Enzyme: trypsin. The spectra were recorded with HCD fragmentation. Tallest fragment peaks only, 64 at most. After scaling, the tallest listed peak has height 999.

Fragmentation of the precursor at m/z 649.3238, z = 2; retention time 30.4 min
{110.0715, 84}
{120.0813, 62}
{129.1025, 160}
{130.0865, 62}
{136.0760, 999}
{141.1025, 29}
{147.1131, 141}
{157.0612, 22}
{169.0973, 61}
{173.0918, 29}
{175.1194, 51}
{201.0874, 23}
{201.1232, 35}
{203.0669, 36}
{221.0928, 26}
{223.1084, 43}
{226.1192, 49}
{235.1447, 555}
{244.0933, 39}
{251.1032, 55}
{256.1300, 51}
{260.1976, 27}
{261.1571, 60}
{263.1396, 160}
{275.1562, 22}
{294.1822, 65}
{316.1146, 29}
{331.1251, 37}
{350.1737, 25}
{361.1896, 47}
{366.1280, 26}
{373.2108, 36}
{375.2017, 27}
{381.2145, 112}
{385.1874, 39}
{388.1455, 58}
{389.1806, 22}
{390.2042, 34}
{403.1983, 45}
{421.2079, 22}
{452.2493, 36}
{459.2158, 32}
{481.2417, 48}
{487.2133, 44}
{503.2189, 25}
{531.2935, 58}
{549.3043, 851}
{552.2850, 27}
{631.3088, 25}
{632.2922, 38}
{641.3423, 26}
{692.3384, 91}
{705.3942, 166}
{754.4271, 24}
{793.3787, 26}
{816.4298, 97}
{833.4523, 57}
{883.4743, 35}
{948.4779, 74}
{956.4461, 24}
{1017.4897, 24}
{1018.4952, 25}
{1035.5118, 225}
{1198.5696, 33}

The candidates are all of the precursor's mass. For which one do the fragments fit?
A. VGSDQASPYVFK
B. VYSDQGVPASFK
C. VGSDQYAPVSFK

(B)
b and y ions matched in the spectrum: 4 for A, 12 for B and 5 for C.

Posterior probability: 0.99
Peak identities: {"147.1131": "y(1)", "294.1822": "y(2)", "381.2145": "y(3)", "452.2493": "y(4)", "549.3043": "y(5)", "705.3942": "y(7)", "833.4523": "y(8)", "948.4779": "y(9)", "1035.5118": "y(10)", "1198.5696": "y(11)", "263.1396": "b(2)", "350.1737": "b(3)", "129.1025": "y(1)-18", "130.0865": "y(1)-17", "531.2935": "y(5)-18", "816.4298": "y(8)-17", "1018.4952": "y(10)-17", "235.1447": "a(2)", "141.1025": "PA-28 internal", "169.0973": "PA internal", "203.0669": "SD internal", "223.1084": "YS-28 internal", "244.0933": "DQ internal", "251.1032": "YS internal", "256.1300": "PAS internal", "331.1251": "SDQ internal", "366.1280": "YSD internal", "388.1455": "SDQG internal", "403.1983": "PASF internal", "120.0813": "imm. F", "136.0760": "imm. Y"}